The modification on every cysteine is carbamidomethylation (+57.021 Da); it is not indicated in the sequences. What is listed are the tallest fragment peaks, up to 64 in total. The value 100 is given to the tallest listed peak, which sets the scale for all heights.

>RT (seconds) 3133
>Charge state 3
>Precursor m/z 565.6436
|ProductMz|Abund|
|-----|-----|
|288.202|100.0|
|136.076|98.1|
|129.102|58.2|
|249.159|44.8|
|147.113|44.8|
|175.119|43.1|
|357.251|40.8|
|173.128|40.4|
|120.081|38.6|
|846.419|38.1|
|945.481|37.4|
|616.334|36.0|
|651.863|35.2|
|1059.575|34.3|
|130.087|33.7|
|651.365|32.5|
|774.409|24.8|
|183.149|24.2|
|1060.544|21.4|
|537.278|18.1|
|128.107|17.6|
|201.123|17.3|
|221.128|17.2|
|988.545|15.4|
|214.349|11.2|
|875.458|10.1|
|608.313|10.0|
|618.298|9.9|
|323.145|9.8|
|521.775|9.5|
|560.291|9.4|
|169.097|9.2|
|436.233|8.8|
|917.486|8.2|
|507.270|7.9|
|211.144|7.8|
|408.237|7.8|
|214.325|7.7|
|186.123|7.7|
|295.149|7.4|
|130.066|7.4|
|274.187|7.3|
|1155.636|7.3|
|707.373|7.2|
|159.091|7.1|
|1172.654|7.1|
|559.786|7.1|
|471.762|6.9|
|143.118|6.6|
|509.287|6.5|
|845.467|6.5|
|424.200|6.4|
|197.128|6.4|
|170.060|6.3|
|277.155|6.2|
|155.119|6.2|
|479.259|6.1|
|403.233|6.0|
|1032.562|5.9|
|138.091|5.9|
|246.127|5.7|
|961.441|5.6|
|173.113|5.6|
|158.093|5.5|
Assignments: y1 +R = 175.119; y2 +L = 288.202; y3 +D = 403.233; y5 +NV = 616.334; y7 +GT = 774.409; y8 +T = 875.458; y9 +L = 988.545; y10 +A = 1059.575; y11 +L = 1172.654; b2 +VT = 201.123; b8 = 707.373; y1-NH3 = 158.093; y10-NH3++ = 521.775; y11-NH3 = 1155.636; a2 = 173.128; GGAH internal = 323.145
Candidates, best first:
1. VTGGAHLALTGTNVDLR (firm)
PTMs: none
Calculated monoisotopic mass: 1693.9111 Da
Error: -1.3 ppm
Matched intensity: 31%
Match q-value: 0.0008
Protein match: F5/8 type C domain-containing protein (DPMN_003957, A0A9D4MPW6)
Precursor neutral mass: 1693.909 Da

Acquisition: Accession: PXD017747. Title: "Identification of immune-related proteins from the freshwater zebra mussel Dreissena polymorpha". Biological source: Dreissena polymorpha. Cleaved with trypsin. Recorded on Q Exactive HF.